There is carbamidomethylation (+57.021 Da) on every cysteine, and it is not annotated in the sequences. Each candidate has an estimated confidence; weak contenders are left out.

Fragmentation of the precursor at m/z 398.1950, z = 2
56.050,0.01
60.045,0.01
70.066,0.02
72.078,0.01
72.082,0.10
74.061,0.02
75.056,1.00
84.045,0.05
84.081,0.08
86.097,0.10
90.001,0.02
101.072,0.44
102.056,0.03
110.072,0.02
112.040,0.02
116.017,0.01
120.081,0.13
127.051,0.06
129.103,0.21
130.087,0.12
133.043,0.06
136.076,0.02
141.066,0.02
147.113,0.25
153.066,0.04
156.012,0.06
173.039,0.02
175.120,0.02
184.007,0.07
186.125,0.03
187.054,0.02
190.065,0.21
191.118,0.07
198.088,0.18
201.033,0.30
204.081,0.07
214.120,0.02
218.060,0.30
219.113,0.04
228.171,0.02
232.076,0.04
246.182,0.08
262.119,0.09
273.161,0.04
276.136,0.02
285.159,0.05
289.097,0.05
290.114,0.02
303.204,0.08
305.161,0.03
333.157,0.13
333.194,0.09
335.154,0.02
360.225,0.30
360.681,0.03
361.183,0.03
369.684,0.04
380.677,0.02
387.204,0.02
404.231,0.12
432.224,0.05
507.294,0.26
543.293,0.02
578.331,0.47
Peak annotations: y1 (147.113) | y2 (246.182) | y3 (303.204) | y4 (360.225) | y5 (507.294) | y6 (578.331) | y7²⁺ (369.684) | b2 (218.060) | b3 (289.097) | y1-H2O (129.103) | y1-NH3 (130.087) | y2-H2O (228.171) | a2 (190.065) | internal GGV (214.120) | internal FGG (262.119) | internal AFG (276.136) | internal AFGG (333.157) | imm(V) (72.082) | imm(K-NH3) (84.081) | imm(F) (120.081) | imm(C(cam)) (133.043)
Assignment: GCAFGGVK (confidence 0.99)
Chemical formula: C34H54N10O10S
Error: +1.2 ppm
Explained intensity: 48%
Bond coverage: 7 of 7
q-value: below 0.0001
Species: Gibberella zeae

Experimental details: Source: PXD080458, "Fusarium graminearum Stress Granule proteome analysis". The origin of the sample is Fusarium graminearum. Recorded for this sample: extract: stress granule-enriched fraction. Cleavage enzyme: trypsin. The mass spectrometer used for acquisition was Q Exactive.